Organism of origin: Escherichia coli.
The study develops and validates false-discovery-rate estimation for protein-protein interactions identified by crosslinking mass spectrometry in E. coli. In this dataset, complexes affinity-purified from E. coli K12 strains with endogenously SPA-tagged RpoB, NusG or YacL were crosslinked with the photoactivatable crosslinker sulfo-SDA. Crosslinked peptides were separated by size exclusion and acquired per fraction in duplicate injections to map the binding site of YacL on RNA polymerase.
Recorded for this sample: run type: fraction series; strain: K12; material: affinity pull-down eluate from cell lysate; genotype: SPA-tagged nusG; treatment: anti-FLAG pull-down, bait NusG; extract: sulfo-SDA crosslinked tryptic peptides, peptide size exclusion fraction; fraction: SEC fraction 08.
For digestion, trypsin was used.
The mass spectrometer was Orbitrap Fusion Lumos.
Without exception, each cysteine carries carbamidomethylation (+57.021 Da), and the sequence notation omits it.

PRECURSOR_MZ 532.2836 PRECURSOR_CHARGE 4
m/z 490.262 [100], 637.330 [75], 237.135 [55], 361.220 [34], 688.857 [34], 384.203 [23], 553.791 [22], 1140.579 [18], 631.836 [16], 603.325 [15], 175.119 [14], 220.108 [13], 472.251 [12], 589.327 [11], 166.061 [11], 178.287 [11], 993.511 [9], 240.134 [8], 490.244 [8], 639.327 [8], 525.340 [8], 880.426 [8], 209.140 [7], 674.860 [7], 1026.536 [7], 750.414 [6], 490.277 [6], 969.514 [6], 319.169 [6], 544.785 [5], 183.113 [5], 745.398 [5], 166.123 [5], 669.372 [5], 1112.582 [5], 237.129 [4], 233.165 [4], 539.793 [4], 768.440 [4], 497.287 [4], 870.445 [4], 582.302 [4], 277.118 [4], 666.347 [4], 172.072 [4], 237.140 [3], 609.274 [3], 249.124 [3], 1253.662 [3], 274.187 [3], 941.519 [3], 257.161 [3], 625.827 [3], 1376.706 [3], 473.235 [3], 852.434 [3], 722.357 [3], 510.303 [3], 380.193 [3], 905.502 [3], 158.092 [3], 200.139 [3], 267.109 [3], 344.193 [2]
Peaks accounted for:
490.262: y4
637.330: y5
237.135: b2
361.220: y3
688.857: b14 2+
384.203: b3
553.791: b11 2+
631.836: b13 2+
603.325: b12 2+
175.119: y1
472.251: y4-H2O
209.140: a2
750.414: y6
319.169: y5 2+
544.785: b11-H2O 2+
745.398: b15 2+
768.440: b7
497.287: b4
277.118: int. FE
172.072: int. GN
249.124: int. FE-CO
274.187: y2
257.161: y2-NH3
1376.706: b14
473.235: y4-NH3
905.502: b8
158.092: y1-NH3
344.193: y3-NH3
Proposed peptides:
1. VHFISALHGSGVGNLFESVR 99%
PTMs: none
Formula: C96H148N28O27
Precursor error: -0.7 ppm
Bond coverage: 14 of 19
Taxon: Escherichia coli
Measured neutral mass: 2125.105 Da
Residues whose order the peaks leave open: V1-H2, S5-L7, G9-G11